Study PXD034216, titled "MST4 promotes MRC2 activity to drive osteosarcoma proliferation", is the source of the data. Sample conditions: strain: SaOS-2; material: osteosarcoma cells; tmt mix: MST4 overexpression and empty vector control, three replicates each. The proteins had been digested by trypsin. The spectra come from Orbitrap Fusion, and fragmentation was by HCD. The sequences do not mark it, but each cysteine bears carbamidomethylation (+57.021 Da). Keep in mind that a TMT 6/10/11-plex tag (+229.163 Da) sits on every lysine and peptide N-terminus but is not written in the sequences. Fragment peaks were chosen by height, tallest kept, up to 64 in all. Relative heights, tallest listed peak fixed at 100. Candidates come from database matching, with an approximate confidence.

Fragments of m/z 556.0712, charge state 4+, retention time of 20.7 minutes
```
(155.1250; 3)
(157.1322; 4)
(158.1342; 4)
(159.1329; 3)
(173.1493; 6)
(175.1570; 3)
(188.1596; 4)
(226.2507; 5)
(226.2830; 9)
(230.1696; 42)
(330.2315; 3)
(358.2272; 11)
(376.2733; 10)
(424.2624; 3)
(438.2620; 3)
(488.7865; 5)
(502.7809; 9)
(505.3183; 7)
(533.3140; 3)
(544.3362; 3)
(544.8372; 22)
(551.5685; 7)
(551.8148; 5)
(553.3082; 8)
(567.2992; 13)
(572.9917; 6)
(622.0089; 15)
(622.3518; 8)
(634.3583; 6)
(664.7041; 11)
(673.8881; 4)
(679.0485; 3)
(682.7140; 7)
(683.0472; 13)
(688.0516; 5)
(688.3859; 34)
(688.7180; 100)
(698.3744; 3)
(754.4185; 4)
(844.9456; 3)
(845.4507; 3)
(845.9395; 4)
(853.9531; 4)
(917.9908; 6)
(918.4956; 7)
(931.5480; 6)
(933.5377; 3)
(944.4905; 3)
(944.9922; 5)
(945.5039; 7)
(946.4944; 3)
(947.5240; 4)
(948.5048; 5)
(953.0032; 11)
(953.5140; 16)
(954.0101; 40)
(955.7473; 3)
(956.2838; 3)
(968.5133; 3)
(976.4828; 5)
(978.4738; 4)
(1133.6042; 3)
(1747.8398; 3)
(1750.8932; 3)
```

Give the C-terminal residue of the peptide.
K, lysine.

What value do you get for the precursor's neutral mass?
It is 2220.256 Da, since (m/z − 1.00728) × 4 gives that value.

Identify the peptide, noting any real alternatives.
QCKEEPKEEK (prob. 99%)

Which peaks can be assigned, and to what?
tag ion at 230.1696 | y5^2+ at 544.8372 | y9^3+ at 622.0089 | b5^2+ at 567.2992 | b1 at 358.2272 | y1 at 376.2733 | b4^2+ at 502.7809 | precursor-H2O^4+ at 551.5685 | y2 at 505.3183 | y3 at 634.3583 | b8^3+ at 572.9917 | precursor-NH3^4+ at 551.8148 | y7^2+ at 673.8881 | b3^2+ at 438.2620 | a1 at 330.2315 | b5 at 1133.6042

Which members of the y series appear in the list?
y1, y2, y3, y5, y7 and y9.

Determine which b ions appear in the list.
b1, b3, b4, b5 and b8.